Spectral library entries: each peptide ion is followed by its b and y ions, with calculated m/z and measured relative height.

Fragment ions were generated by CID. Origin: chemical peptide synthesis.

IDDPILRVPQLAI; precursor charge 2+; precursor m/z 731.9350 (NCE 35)
316.22 10 "y3"
344.15 20 "b3"
511.84 20 "y9 2+"
541.33 719 "y5"
554.28 30 "b5"
560.37 80 "y10 2+"
574.33 140 "b10 2+"
617.88 70 "y11 2+"
630.87 619 "b11 2+"
640.40 110 "y6"
666.39 949 "b12 2+"
667.37 899 "b6"
675.39 120 "y12 2+"
796.50 100 "y7"
823.47 90 "b7"
909.59 20 "y8"
922.54 999 "b8"
1019.59 20 "b9"
1022.67 10 "y9"
1119.72 30 "y10"
1147.65 80 "b10"
1234.75 20 "y11"
1260.73 20 "b11"

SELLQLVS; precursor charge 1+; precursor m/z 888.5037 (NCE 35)
443.25 30 "b4"
446.26 30 "y4"
559.34 10 "y5"
571.31 60 "b5"
672.43 50 "y6"
684.39 290 "b6"
783.46 999 "b7"

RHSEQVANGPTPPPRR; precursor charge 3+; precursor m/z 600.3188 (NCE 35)
175.12 131 "y1"
214.64 16 "y3 2+"
255.62 33 "b4 2+"
263.17 65 "y4 2+"
294.17 131 "b2"
311.69 393 "y5 2+"
319.65 33 "b5 2+"
331.22 33 "y2"
369.19 180 "b6 2+"
381.20 197 "b3"
404.71 33 "b7 2+"
410.74 164 "y7 2+"
428.27 82 "y3"
439.25 213 "y8 2+"
461.73 49 "b8 2+"
490.24 328 "b9 2+"
496.28 49 "y9 2+"
510.24 229 "b4"
525.33 311 "y4"
531.79 49 "y10 2+"
538.77 98 "b10 2+"
581.33 295 "y11 2+"
589.29 672 "b11 2+"
622.38 442 "y5"
638.30 213 "b5"
645.36 246 "y12 2+"
709.88 33 "y13 2+"
734.87 49 "b14 2+"
737.37 164 "b6"
753.39 147 "y14 2+"
808.41 180 "b7"
812.92 982 "b15 2+"
820.48 115 "y7"
821.92 999 "y15 2+"
877.50 82 "y8"
922.45 147 "b8"
979.47 229 "b9"
991.54 65 "y9"
1062.58 16 "y10"
1161.65 33 "y11"
1177.57 115 "b11"
1468.73 33 "b14"

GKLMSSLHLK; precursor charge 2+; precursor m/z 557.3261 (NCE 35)
186.12 217 "b2"
260.20 87 "y2"
299.21 195 "b3"
397.26 87 "y3"
427.73 152 "b8 2+"
430.25 217 "b4"
464.77 152 "y8 2+"
484.27 130 "b9 2+"
510.34 87 "y4"
517.28 130 "b5"
528.82 217 "y9 2+"
597.37 195 "y5"
684.40 673 "y6"
717.40 65 "b7"
815.44 847 "y7"
854.46 217 "b8"
928.53 999 "y8"
967.54 217 "b9"

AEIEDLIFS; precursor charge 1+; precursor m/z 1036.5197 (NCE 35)
314.17 20 "b3"
443.21 30 "b4"
558.24 70 "b5"
671.32 450 "b6"
784.41 999 "b7"
836.44 10 "y7"
931.48 759 "b8"

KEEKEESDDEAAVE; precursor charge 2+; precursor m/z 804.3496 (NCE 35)
247.13 10 "y2"
387.19 30 "b3"
515.28 40 "b4"
518.25 20 "y5"
545.73 10 "b9 2+"
610.25 10 "b10 2+"
633.27 10 "y6"
644.33 30 "b5"
645.77 60 "b11 2+"
681.29 410 "b12 2+"
730.82 999 "b13 2+"
773.37 70 "b6"
860.40 30 "b7"
975.43 80 "b8"
1090.45 90 "b9"
1219.50 40 "b10"
1221.51 10 "y11"
1290.53 50 "b11"
1350.55 10 "y12"
1361.57 80 "b12"
1479.60 10 "y13"

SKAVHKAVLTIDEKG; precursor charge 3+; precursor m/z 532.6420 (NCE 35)
204.13 40 "y2"
216.13 100 "b2"
262.15 50 "b5 2+"
281.15 20 "y5 2+"
287.17 30 "b3"
326.20 80 "b6 2+"
331.67 20 "y6 2+"
333.18 200 "y3"
361.72 110 "b7 2+"
386.24 70 "b4"
388.21 20 "y7 2+"
411.25 220 "b8 2+"
437.75 30 "y8 2+"
448.20 120 "y4"
467.80 609 "b9 2+"
473.27 40 "y9 2+"
518.32 210 "b10 2+"
523.30 400 "b5"
561.29 120 "y5"
574.86 130 "b11 2+"
605.84 210 "y11 2+"
632.37 999 "b12 2+"
651.39 50 "b6"
655.38 120 "y12 2+"
662.34 300 "y6"
690.90 909 "y13 2+"
696.90 350 "b13 2+"
722.43 30 "b7"
754.94 40 "y14 2+"
760.94 20 "b14 2+"
775.42 190 "y7"
821.50 50 "b8"
874.49 90 "y8"
934.58 40 "b9"
945.53 70 "y9"
1073.62 20 "y10"

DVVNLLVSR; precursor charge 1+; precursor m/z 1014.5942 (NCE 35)
428.21 40 "b4"
474.30 20 "y4"
541.30 150 "b5"
587.39 50 "y5"
654.38 90 "b6"
701.43 20 "y6"
753.45 30 "b7"
800.50 30 "y7"
899.57 999 "y8"

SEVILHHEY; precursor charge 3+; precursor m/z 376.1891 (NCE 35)
182.08 20 "y1"
217.08 140 "b2"
293.12 20 "y4 2+"
349.67 20 "y5 2+"
406.21 50 "y6 2+"
408.72 20 "b7 2+"
455.74 999 "y7 2+"
473.24 30 "b8 2+"
520.26 60 "y8 2+"
585.24 10 "y4"
698.33 40 "y5"

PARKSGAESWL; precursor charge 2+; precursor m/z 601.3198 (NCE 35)
318.18 40 "y2"
325.20 20 "b3"
399.22 50 "b8 2+"
405.21 30 "y3"
442.73 100 "b9 2+"
453.29 40 "b4"
534.26 10 "y4"
535.77 999 "b10 2+"
540.33 20 "b5"
552.79 10 "y10 2+"
668.38 50 "b7"
797.43 190 "b8"
877.44 20 "y8"
884.46 70 "b9"

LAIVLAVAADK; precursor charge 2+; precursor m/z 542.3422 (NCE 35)
185.13 310 "b2"
262.14 141 "y2"
287.66 42 "y6 2+"
298.21 352 "b3"
333.18 366 "y3"
344.21 28 "y7 2+"
393.74 84 "y8 2+"
397.28 520 "b4"
404.21 464 "y4"
450.28 450 "y9 2+"
485.80 352 "y10 2+"
503.28 689 "y5"
510.36 774 "b5"
574.32 943 "y6"
581.40 394 "b6"
680.47 492 "b7"
687.40 999 "y7"
751.51 394 "b8"
786.47 816 "y8"
822.54 197 "b9"
899.56 802 "y9"
937.57 183 "b10"
970.59 113 "y10"

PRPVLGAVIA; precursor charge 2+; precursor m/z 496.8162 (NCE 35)
203.14 140 "y2"
254.16 40 "b2"
302.21 30 "y3"
310.70 10 "b6 2+"
346.22 60 "b7 2+"
351.21 10 "b3"
373.24 30 "y4"
395.75 829 "b8 2+"
430.27 180 "y5"
448.29 80 "y9 2+"
450.28 60 "b4"
452.29 999 "b9 2+"
543.35 30 "y6"
563.37 70 "b5"
620.39 70 "b6"
642.42 20 "y7"
691.42 180 "b7"
739.47 30 "y8"
790.49 739 "b8"

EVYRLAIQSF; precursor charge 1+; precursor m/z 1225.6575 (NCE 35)
548.28 326 "b4"
565.30 43 "y5"
661.37 109 "b5"
678.38 22 "y6"
732.40 152 "b6"
834.48 130 "y7"
845.49 152 "b7"
973.55 304 "b8"
997.55 174 "y8"
1060.58 847 "b9"
1096.61 999 "y9"

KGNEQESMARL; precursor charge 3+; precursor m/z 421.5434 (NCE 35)
132.10 68 "y1"
245.64 55 "y4 2+"
279.14 82 "b5 2+"
288.20 55 "y2"
289.16 192 "y5 2+"
300.17 27 "b3"
343.66 315 "b6 2+"
353.68 55 "y6 2+"
359.24 561 "y3"
387.17 342 "b7 2+"
429.21 55 "b4"
452.70 192 "b8 2+"
482.23 27 "y8 2+"
488.21 41 "b9 2+"
490.28 356 "y4"
539.25 14 "y9 2+"
557.27 438 "b5"
566.26 999 "b10 2+"
567.76 123 "y10 2+"
577.31 329 "y5"
686.31 123 "b6"
706.36 68 "y6"
773.34 68 "b7"